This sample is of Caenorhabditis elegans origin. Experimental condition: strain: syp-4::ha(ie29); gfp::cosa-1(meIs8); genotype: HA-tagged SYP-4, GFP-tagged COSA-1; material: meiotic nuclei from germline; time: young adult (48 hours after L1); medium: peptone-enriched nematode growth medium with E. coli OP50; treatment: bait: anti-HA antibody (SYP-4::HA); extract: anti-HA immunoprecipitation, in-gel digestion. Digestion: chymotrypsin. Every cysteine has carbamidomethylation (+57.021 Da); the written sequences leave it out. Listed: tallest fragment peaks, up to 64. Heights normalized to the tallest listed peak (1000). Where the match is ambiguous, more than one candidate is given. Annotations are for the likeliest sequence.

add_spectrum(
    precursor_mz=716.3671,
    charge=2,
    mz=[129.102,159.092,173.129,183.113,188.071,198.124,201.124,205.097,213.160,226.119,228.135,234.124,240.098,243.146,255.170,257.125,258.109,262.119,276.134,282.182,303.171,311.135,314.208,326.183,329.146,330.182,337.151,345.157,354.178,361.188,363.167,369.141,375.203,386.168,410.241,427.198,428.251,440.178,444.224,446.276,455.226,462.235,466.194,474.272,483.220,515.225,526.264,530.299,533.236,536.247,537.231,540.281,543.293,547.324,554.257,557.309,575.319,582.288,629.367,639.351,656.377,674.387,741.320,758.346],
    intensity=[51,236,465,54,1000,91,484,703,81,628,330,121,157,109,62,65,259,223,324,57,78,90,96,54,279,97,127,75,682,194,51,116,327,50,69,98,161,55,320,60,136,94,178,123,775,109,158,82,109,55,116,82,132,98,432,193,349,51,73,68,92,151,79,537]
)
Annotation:
internal PQQE	483.220
y1	205.097
internal PQQ	354.178
y6	758.346
b2	201.124
a2	173.129
internal PQQEA	554.257
b5	575.319
internal INF	375.203
y2	276.134
internal QEA	329.146
imm(W)	159.092
internal NFV	361.188
b5-H2O	557.309
b4	428.251
b6	674.387
internal VINF	474.272
y4-H2O	515.225
y4	533.236
a5	547.324
b3	314.208
b6-H2O	656.377
internal QEA-H2O	311.135
y6-NH3	741.320
b4-H2O	410.241
b2-H2O	183.113
internal QQE	386.168
Top candidate: TVINFVPQQEAW (firm, 99%)
Modified residues: none; Calculated mass: 1430.7194 Da; Error: +0.2 ppm; Bond coverage: 8 of 11; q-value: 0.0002; Protein match: Stomatin-like protein stl-1 (stl-1, H2FLJ1); Protein positions: 36-47; Observed mass: 1430.720 Da